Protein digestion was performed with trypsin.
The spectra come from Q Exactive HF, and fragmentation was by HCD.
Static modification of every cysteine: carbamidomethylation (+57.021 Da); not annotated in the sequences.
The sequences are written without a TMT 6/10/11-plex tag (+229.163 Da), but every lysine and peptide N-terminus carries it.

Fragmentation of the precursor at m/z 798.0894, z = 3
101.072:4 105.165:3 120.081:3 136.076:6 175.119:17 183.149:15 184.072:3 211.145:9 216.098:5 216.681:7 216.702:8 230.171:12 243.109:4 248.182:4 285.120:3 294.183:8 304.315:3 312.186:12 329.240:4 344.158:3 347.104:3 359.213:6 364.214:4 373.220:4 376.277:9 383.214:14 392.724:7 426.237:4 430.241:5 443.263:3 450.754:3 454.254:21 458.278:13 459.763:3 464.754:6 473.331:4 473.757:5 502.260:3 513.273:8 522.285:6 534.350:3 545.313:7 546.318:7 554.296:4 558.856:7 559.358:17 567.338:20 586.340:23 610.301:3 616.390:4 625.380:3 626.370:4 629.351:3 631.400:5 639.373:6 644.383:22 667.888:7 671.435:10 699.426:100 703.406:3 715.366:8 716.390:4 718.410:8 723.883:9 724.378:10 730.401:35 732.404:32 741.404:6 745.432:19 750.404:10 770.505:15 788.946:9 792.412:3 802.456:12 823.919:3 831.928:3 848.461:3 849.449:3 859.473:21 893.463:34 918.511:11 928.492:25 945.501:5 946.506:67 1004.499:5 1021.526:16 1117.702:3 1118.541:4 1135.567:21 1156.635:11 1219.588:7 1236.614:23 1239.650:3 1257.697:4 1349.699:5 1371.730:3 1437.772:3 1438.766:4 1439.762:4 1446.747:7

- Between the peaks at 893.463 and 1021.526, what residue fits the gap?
  The residue matching the gap of 128.063 is glutamine (Q), residue mass 128.059.

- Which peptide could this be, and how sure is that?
  VESVTGGSPLTNQYYLAAHR
Estimated probability: 0.99
Runners-up: none

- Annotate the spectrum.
  101.072 = Imm-Q, 136.076 = Imm-Y, 175.119 = y1+, 183.149 = PL-CO internal, 211.145 = PL internal, 216.098 = TN internal, 230.171 = cleaved tag, 243.109 = NQ internal, 329.240 = b1+, 344.158 = TNQ internal, 383.214 = y3+, 426.237 = PLTN internal, 454.254 = y4+, 458.278 = b2+, 545.313 = b3+, 554.296 = PLTNQ internal, 567.338 = y5+, 610.301 = y10-NH3++, 616.390 = a4+, 626.370 = b4-H2O+, 644.383 = b4+, 715.366 = y12-NH3++, 723.883 = y12++, 724.378 = y12++ M+1, 730.401 = y6+, 745.432 = b5+, 792.412 = precursor-NH3+++, 802.456 = b6+, 859.473 = b7+, 893.463 = y7+, 918.511 = a8+, 928.492 = b8-H2O+, 946.506 = b8+, 1004.499 = y8-NH3+, 1021.526 = y8+, 1118.541 = y9-NH3+, 1135.567 = y9+, 1156.635 = b10+, 1219.588 = y10-NH3+, 1236.614 = y10+, 1257.697 = b11+, 1349.699 = y11+, 1371.730 = b12+, 1446.747 = y12+

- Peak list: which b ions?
  b1, b2, b3, b4, b5, b6, b7, b8, b10, b11 and b12.

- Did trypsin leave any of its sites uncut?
  Count: 0.